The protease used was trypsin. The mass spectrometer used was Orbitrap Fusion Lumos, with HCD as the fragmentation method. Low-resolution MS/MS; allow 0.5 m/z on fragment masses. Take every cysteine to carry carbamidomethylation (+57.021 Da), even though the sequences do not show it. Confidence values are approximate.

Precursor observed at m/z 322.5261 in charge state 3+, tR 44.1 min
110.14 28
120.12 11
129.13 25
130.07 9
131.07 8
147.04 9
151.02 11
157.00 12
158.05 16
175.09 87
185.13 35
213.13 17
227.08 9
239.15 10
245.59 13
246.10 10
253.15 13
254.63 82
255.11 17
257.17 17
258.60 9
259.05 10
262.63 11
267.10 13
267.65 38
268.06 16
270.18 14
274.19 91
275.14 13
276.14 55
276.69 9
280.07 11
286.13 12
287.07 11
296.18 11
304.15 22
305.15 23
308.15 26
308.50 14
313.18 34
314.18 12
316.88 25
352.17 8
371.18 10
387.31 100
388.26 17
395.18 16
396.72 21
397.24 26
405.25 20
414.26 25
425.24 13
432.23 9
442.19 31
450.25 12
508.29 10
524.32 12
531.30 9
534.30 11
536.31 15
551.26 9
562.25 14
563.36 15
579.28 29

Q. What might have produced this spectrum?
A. [Carbamyl]-LREHLVR [90%]

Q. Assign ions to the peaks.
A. 110.14 -> immonium H, 129.13 -> a1, 158.05 -> y1-NH3, 175.09 -> y1, 257.17 -> y2-NH3, 262.63 -> y4++, 274.19 -> y2, 296.18 -> b2-NH3, 313.18 -> b2, 387.31 -> y3, 388.26 -> y3 isotope, 405.25 -> y6++, 414.26 -> a3, 425.24 -> b3-NH3, 442.19 -> b3, 524.32 -> y4, 579.28 -> b4